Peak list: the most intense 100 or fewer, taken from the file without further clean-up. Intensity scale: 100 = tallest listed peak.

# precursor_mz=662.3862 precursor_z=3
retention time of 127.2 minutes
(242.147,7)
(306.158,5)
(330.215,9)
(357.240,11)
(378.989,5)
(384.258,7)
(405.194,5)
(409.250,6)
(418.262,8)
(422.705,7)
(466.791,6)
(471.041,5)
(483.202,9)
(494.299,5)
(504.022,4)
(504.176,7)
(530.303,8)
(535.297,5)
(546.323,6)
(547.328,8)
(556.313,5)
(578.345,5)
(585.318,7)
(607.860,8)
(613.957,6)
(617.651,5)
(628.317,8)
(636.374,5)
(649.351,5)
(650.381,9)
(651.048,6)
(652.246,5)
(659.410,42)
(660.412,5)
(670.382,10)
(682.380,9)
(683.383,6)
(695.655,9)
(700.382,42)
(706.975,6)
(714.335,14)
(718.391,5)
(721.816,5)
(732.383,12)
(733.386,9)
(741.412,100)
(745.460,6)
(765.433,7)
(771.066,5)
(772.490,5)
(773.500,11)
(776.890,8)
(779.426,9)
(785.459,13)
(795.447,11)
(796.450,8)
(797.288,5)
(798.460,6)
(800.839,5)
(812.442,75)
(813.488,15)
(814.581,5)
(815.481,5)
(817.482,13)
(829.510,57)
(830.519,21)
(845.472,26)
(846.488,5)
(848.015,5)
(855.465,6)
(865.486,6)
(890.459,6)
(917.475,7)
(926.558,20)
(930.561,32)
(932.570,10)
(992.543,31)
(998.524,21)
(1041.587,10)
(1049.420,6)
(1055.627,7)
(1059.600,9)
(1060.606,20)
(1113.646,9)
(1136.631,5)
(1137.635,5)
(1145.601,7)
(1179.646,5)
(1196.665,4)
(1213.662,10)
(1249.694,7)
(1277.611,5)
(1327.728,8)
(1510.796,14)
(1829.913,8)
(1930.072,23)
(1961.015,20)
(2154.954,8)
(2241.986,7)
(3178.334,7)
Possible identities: {"LKTVEELLETGLIQVATK": "90%"}
Mods: none | Mass error: -4.4 ppm | Share of listed intensity explained: 25% | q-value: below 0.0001 | Protein match: Kinectin (KTN1, Q86UP2) | Location: 744-761 | Organism: Homo sapiens
Matched peaks: 418.262 is y4; 546.323 is y5; 659.410 is y6; 772.490 is y7; 829.510 is y8; 930.561 is y9; 1059.600 is y10; 530.303 is y10^2; 700.382 is b6; 926.558 is b8; 1213.662 is b11; 1041.587 is y10-H2O; 682.380 is b6-H2O; 660.412 is y6 13C; 683.383 is b6-H2O 13C; 830.519 is y8 13C

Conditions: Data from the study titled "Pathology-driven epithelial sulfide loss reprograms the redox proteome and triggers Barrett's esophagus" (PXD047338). Sample organism: Homo sapiens. Recorded for this sample: material: esophageal biopsy. Cleavage enzyme: trypsin. The measurements were made on timsTOF Pro 2.